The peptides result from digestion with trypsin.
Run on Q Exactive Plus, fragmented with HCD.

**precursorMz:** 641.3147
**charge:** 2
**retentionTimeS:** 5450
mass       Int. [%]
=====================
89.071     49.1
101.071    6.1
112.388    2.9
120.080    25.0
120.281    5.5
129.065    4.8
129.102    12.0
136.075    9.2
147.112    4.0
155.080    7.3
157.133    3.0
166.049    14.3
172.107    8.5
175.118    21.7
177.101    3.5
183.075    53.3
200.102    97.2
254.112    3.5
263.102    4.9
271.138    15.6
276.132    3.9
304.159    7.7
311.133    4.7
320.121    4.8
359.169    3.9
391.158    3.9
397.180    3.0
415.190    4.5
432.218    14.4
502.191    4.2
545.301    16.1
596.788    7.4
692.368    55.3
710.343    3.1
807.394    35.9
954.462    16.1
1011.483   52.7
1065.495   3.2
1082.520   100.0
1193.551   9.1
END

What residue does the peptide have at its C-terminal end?
Arginine (R).

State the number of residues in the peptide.
Number of residues: 11.

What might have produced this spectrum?
AQAGFDFLQER, very strong, 99%

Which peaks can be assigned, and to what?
{"175.118": "y1", "304.159": "y2", "432.218": "y3", "545.301": "y4", "692.368": "y5", "807.394": "y6", "954.462": "y7", "1011.483": "y8", "1082.520": "y9", "200.102": "b2", "271.138": "b3", "415.190": "y3-NH3", "1065.495": "y9-NH3", "1193.551": "y10-NH3", "596.788": "y10-H2O++", "183.075": "b2-NH3", "254.112": "b3-NH3", "311.133": "b4-NH3", "172.107": "a2", "129.065": "internal AG", "263.102": "internal FD", "276.132": "internal AGF", "320.121": "internal GFD", "391.158": "internal AGFD", "101.071": "imm Q", "120.080": "imm F"}

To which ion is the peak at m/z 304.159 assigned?
The peak at m/z 304.159 is the ion y2, which here means the last 2 residues (ER), charge 1+.

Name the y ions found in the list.
y1, y2, y3, y4, y5, y6, y7, y8 and y9.